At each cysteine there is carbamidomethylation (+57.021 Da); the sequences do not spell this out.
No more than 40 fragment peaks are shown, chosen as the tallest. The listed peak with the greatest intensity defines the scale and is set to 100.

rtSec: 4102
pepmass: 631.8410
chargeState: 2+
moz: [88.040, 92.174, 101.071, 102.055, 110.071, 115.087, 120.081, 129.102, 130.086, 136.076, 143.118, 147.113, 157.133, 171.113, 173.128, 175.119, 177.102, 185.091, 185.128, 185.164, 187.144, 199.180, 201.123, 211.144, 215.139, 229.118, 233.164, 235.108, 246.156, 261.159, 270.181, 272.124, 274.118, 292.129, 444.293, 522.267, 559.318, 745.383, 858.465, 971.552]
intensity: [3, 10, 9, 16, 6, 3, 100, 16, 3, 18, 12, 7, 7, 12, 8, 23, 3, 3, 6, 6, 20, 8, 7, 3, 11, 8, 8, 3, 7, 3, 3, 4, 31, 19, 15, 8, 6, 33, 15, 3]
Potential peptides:
1. GSFLIDADGLVR | high
Formula: C56H91N15O18
Precursor error: +0.6 ppm
Intensity explained: 62%
Bond coverage: 6 of 11
Source protein: Thioredoxin peroxidase (VSAL_I2441, B6EK71)
Explained peaks: 175.119 is y1+ | 444.293 is y4+ | 559.318 is y5+ | 745.383 is y7+ | 858.465 is y8+ | 971.552 is y9+ | 292.129 is b3+ | 274.118 is b3-H2O+ | 143.118 is int GL-CO | 171.113 is int GL | 201.123 is int ID-CO | 229.118 is int ID | 233.164 is int FL-CO | 235.108 is int SF | 261.159 is int FL | 270.181 is int GLV | 88.040 is immonium D | 120.081 is immonium F

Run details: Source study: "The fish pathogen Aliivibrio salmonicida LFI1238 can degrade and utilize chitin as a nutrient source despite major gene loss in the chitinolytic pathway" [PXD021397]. The sample material stems from Aliivibrio salmonicida LFI1238. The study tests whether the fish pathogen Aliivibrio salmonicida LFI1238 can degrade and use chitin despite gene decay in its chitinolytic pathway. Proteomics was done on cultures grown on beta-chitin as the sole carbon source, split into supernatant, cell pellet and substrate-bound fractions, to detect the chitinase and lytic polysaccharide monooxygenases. The sample: strain: LFI1238; medium: minimal medium with 1% beta-chitin as sole carbon source; time: mid-exponential phase. Cleaved with trypsin. Instrument = Q Exactive; fragmentation = HCD.